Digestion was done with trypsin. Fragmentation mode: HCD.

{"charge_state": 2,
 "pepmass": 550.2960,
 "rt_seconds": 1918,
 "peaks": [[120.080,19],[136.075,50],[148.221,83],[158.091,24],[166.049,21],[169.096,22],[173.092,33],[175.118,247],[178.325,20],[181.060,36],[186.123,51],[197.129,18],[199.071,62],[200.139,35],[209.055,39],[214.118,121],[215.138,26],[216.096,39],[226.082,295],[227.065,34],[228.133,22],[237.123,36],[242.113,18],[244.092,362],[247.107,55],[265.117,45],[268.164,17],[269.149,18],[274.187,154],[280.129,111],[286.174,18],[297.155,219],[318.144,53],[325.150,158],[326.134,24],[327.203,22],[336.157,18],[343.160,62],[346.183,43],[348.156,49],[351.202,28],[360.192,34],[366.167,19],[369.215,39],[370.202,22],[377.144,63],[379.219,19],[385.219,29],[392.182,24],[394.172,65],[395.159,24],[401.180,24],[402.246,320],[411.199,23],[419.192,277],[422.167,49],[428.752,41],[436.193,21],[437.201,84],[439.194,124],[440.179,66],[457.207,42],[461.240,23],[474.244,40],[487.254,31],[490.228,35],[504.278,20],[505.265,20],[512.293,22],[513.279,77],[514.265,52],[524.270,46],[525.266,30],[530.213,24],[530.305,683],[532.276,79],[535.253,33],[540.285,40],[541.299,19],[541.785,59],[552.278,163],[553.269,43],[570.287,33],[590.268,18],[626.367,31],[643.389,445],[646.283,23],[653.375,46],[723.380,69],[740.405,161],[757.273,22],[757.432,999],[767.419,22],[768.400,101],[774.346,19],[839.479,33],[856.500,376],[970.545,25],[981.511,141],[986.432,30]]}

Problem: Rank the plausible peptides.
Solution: ENVNLQQVR (99%)

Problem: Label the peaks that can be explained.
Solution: 158.091 [y1-NH3], 175.118 [y1], 186.123 [int NV-CO], 200.139 [int NL-CO], 214.118 [int NV], 216.096 [a2], 226.082 [b2-H2O], 227.065 [b2-NH3], 228.133 [int NL], 244.092 [b2], 274.187 [y2], 325.150 [b3-H2O], 326.134 [b3-NH3], 327.203 [int VNL], 343.160 [b3], 379.219 [y6++], 385.219 [y3-NH3], 402.246 [y3], 428.752 [y7++], 439.194 [b4-H2O], 440.179 [b4-NH3], 457.207 [b4], 512.293 [y4-H2O], 513.279 [y4-NH3], 530.305 [y4], 541.785 [p-NH3++], 552.278 [b5-H2O], 570.287 [b5], 626.367 [y5-NH3], 643.389 [y5], 740.405 [y6-NH3], 757.432 [y6], 839.479 [y7-NH3], 856.500 [y7], 970.545 [y8]

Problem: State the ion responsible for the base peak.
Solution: m/z 757.432 represents y6, namely the last 6 residues (NLQQVR), charge 1+.

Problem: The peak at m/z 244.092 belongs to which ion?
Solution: m/z 244.092 is identified as b2, representing the first 2 residues (EN), charge 1+.

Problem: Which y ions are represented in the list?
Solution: y1, y2, y3, y4, y5, y6, y7 and y8.

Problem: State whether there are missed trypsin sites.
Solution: Missed sites: 0.